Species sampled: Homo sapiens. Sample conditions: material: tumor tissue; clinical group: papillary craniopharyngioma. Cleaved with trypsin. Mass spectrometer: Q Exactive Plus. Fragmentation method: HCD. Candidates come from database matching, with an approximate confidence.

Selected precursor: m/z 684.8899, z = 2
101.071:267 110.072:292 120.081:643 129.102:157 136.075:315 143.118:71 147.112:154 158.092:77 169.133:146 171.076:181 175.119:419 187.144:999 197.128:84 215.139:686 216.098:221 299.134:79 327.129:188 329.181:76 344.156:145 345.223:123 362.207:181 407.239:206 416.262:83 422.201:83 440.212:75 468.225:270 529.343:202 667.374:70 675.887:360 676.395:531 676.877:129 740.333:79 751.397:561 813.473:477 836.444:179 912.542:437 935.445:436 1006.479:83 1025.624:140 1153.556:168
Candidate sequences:
1. QSGAIVHFIALGR (confidence 0.99)
PTMs: none
Molecular formula: C62H101N19O16
Monoisotopic mass: 1367.7674 Da
Explained intensity: 44%
Protein match: Calcium-activated chloride channel regulator 4 (CLCA4, Q14CN2)
Neutral mass: 1367.765 Da
Stretches of unproven order: Q1-S2, G3-A4, H7-F8, L11-G12
Ions assigned:
101.071 267 a1
110.072 292 imm(H)
120.081 643 imm(F)
129.102 157 ?
136.075 315 ?
143.118 71 ?
147.112 154 ?
158.092 77 y1-NH3
169.133 146 ?
171.076 181 ?
175.119 419 y1
187.144 999 ?
197.128 84 ?
215.139 686 ?
216.098 221 b2
299.134 79 ?
327.129 188 b4-NH3
329.181 76 internal SGAI
344.156 145 b4
345.223 123 y3
362.207 181 ?
407.239 206 y7^2
416.262 83 y4
422.201 83 ?
440.212 75 b5-NH3
468.225 270 ?
529.343 202 y5
667.374 70 ?
675.887 360 prec-H2O^2
676.395 531 ?
676.877 129 ?
740.333 79 ?
751.397 561 ?
813.473 477 y7
836.444 179 ?
912.542 437 y8
935.445 436 ?
1006.479 83 ?
1025.624 140 y9
1153.556 168 ?